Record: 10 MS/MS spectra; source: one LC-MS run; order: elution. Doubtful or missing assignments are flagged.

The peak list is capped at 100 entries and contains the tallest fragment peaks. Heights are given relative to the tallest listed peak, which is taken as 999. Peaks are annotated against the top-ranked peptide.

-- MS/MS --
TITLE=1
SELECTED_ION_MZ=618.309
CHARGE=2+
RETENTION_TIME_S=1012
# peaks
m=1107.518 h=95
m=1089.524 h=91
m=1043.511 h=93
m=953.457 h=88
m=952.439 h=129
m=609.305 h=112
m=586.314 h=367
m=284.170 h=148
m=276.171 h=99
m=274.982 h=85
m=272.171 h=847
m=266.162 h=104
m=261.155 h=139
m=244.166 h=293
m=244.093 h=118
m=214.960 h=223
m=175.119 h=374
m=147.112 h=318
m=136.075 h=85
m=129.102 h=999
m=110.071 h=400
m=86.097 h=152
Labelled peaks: no ion series assigned
Peptide candidates: no reliable match
Precursor neutral mass: 1234.603 Da

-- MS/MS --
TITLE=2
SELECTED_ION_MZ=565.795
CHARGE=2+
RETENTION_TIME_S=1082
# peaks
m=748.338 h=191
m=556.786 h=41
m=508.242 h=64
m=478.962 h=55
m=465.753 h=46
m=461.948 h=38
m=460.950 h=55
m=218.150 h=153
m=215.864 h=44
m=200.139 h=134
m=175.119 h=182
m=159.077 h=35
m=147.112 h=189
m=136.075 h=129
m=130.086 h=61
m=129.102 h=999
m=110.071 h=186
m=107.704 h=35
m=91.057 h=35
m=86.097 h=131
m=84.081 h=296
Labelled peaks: 84.081 K-NH3 immonium, 129.102 y1-H2O, 130.086 y1-NH3, 147.112 y1, 200.139 b2, 218.150 y2, 556.786 precursor-H2O^2+
Peptide candidates:
1. KAFPDQPEAK (prob. 80%)
Precursor neutral mass: 1129.575 Da

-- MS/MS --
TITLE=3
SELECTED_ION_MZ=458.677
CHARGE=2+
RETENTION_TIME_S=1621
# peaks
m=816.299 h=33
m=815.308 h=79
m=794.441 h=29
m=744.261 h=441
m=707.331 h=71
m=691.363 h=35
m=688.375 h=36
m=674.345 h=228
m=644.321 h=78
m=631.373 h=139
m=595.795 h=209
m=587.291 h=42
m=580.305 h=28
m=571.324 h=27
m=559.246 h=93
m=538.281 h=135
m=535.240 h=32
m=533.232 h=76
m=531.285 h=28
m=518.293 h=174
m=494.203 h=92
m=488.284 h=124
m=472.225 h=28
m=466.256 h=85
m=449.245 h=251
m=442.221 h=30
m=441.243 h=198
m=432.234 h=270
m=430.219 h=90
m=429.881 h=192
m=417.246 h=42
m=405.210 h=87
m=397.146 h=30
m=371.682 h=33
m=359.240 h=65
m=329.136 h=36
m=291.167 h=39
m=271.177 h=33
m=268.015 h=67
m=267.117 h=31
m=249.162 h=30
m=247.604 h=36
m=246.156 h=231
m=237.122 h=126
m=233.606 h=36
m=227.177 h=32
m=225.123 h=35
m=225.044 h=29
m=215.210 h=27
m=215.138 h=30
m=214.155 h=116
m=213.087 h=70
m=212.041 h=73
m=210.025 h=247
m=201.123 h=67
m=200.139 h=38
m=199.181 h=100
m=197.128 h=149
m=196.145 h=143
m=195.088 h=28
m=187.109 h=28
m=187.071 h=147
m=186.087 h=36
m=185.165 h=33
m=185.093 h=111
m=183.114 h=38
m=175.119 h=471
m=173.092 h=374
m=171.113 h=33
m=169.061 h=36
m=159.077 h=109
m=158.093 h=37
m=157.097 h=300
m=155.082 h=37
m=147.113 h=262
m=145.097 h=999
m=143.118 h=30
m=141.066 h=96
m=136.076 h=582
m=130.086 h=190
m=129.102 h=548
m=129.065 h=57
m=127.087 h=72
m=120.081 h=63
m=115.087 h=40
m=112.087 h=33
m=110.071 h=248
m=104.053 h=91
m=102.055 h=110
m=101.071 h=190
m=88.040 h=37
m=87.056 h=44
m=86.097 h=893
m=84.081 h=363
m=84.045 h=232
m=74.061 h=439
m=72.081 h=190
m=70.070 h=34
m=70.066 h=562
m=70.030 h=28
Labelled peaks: no ion series assigned
Peptide candidates: not identified
Precursor neutral mass: 915.339 Da
Seems to contain ions of: SPDGSHYILNGSK, charge 3, m/z 458.89; its peaks: 147.113 y1, 185.093 b2, 291.167 y3, 405.210 y4, 518.293 y5, 631.373 y6, 794.441 y7

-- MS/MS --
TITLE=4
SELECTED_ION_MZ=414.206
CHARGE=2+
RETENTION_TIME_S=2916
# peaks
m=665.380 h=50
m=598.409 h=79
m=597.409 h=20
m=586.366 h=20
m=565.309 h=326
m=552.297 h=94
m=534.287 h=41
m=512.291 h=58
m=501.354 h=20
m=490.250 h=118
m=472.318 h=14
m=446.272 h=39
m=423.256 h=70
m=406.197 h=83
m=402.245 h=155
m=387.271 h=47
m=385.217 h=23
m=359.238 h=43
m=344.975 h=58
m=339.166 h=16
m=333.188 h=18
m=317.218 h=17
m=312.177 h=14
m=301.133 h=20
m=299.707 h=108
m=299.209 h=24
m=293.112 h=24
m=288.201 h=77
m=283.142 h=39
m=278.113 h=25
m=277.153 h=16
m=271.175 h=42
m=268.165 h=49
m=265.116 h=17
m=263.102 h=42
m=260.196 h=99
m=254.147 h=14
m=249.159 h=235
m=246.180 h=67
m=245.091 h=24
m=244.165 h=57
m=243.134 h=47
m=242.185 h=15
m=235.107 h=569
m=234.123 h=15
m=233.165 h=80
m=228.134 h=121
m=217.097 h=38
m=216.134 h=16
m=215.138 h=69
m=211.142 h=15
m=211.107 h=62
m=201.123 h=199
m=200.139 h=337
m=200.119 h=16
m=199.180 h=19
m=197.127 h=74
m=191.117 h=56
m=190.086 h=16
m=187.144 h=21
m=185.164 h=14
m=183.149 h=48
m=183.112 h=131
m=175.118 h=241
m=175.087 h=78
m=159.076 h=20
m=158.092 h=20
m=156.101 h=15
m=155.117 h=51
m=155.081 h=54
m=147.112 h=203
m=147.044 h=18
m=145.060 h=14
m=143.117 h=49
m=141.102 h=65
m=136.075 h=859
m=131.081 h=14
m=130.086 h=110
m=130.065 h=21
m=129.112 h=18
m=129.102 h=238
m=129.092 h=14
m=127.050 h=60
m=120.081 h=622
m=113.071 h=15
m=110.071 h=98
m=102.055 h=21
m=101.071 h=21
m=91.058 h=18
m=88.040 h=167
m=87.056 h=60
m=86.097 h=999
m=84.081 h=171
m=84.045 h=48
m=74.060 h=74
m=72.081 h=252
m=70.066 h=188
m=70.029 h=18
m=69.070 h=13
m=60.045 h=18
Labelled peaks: no ion series assigned
Peptide candidates: none found
Precursor neutral mass: 826.397 Da

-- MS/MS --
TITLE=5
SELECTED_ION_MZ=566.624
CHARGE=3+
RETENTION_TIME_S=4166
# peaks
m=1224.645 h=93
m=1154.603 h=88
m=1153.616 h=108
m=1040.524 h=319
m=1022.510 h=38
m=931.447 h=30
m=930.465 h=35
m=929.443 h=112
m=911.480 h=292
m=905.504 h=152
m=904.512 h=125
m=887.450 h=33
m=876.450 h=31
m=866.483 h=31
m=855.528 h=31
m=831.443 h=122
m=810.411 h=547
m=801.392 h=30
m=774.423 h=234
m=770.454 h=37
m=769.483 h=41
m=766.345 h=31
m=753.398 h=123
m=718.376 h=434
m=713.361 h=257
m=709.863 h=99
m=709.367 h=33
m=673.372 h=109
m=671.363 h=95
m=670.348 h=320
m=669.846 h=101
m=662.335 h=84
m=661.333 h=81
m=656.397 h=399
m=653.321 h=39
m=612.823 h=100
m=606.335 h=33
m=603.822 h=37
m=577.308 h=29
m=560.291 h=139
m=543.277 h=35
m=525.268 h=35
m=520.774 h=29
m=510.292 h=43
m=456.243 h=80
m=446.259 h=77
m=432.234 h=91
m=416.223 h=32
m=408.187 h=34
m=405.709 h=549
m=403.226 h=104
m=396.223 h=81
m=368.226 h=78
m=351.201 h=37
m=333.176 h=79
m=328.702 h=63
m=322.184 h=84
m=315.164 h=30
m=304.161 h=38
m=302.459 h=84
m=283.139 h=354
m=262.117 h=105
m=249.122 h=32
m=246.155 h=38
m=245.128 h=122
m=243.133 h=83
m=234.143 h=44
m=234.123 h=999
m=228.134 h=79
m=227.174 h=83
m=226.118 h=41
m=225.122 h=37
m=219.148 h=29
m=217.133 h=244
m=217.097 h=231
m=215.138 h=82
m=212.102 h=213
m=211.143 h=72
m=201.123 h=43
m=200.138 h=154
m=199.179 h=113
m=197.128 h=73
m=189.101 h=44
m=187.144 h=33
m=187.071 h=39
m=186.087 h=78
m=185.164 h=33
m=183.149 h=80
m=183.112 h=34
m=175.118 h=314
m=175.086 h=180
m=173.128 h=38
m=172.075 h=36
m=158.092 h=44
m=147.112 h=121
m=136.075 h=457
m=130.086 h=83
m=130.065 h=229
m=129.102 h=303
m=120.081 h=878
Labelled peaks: no ion series assigned
Peptide candidates: unknown
Precursor neutral mass: 1696.850 Da

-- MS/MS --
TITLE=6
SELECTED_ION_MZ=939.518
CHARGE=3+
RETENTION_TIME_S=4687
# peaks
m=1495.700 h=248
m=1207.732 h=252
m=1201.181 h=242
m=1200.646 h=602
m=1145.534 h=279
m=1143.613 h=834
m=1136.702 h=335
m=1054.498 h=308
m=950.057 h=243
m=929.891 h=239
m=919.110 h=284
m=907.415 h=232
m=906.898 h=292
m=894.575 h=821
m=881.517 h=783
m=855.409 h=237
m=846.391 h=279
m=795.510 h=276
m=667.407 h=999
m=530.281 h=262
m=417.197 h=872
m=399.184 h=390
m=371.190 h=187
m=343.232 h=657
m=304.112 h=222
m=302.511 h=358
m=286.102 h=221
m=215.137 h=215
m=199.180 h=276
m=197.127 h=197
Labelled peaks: no ion series assigned
Peptide candidates: unknown
Precursor neutral mass: 2815.532 Da

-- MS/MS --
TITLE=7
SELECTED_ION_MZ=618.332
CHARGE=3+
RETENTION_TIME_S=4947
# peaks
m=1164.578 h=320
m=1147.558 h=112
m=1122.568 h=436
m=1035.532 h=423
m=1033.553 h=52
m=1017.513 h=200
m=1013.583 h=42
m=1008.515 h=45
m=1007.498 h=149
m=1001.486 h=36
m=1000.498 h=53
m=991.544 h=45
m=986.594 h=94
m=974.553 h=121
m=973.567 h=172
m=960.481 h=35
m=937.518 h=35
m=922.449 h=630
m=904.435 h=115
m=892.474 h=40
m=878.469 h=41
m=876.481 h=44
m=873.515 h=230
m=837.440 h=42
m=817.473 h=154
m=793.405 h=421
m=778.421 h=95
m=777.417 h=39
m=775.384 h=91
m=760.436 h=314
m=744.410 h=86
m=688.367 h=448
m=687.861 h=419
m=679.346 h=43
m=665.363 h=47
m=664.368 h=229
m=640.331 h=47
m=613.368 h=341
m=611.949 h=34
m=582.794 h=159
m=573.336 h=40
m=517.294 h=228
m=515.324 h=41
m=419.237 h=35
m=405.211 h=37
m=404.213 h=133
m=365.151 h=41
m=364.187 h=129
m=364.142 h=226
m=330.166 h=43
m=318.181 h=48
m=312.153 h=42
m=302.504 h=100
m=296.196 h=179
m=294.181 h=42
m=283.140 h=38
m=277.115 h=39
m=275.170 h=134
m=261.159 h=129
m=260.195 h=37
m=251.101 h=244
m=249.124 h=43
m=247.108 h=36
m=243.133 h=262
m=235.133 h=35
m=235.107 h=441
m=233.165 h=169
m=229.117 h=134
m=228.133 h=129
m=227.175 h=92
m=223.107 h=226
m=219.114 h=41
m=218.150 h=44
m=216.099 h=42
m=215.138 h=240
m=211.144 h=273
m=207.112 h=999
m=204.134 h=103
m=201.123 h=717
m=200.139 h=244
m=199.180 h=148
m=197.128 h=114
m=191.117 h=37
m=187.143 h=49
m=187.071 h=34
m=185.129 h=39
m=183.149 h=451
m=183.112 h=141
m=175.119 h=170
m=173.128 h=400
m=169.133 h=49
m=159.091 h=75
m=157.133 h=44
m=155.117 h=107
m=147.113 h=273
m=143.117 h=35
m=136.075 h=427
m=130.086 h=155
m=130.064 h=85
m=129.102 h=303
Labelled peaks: no ion series assigned
Peptide candidates: no reliable match
Precursor neutral mass: 1851.974 Da

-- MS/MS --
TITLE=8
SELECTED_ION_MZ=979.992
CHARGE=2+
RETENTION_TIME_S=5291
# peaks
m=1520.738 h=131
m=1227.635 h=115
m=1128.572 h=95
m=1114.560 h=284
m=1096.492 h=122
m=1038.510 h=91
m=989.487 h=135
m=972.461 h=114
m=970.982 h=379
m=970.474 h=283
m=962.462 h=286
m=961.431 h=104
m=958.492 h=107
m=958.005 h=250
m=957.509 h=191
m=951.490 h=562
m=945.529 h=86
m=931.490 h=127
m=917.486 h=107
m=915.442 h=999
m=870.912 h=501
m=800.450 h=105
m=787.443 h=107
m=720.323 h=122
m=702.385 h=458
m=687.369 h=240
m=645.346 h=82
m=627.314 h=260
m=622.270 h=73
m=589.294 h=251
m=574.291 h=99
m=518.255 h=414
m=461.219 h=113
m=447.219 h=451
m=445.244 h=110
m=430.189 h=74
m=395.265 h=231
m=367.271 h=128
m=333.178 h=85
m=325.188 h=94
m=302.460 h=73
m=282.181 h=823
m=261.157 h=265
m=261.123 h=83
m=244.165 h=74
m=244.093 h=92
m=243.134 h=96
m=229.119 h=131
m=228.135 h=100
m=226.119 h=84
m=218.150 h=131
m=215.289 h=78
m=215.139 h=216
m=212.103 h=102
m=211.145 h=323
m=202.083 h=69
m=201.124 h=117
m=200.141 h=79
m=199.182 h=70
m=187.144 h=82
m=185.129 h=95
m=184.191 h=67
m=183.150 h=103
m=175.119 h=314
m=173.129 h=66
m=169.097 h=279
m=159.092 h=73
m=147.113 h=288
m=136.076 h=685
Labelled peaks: no ion series assigned
Peptide candidates: no reliable match
Precursor neutral mass: 1957.969 Da

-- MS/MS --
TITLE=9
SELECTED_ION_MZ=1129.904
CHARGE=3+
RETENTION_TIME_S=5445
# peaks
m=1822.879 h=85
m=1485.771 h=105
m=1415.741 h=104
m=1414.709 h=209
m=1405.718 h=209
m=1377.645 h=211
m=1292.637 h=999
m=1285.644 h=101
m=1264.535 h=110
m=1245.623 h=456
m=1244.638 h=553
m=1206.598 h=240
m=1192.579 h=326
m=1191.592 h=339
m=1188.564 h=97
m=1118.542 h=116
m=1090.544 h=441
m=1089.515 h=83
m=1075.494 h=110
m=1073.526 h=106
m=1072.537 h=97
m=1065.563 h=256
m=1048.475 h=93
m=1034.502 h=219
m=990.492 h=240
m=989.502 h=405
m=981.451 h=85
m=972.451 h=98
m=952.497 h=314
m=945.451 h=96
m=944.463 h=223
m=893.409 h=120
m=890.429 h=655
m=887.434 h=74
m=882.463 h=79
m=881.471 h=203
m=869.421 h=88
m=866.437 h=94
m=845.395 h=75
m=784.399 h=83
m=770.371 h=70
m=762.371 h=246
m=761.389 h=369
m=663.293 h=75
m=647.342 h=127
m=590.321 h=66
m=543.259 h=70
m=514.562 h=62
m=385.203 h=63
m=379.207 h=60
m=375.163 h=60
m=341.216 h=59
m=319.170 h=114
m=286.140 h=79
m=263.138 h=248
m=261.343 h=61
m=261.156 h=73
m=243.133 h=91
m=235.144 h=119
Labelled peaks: no ion series assigned
Peptide candidates: unassigned
Precursor neutral mass: 3386.690 Da

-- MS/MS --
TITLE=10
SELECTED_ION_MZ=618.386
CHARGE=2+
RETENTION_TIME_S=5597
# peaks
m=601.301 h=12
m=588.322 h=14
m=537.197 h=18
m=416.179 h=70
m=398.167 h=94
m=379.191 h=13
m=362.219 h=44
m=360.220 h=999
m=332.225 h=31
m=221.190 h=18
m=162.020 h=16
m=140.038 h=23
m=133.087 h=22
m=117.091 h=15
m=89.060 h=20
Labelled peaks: no ion series assigned
Peptide candidates: unidentified
Precursor neutral mass: 1234.757 Da

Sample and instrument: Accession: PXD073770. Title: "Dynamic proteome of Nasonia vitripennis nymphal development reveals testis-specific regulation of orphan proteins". Species of origin: Nasonia vitripennis. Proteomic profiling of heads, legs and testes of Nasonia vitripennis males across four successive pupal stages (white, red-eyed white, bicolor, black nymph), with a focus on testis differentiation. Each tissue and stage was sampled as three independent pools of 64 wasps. Digestion enzyme: trypsin. Spectra were acquired on Q Exactive HF.